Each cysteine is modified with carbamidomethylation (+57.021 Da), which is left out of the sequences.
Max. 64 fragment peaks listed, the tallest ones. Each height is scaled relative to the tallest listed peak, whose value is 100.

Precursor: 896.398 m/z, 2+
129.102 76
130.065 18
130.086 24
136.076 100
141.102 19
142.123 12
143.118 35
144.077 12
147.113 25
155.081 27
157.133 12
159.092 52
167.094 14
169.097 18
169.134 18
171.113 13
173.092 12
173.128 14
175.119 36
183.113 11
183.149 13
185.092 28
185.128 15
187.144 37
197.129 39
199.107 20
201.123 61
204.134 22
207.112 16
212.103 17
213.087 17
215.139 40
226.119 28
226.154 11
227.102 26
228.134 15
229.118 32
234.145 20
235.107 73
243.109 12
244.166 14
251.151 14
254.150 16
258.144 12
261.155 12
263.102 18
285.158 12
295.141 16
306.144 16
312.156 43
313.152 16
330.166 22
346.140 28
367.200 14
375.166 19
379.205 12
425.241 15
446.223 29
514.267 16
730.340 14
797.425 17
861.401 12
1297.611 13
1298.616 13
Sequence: unidentified

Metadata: Sample organism: Escherichia coli. The digest was prepared with trypsin. Peptides were fragmented with HCD and the spectra were recorded on Q Exactive.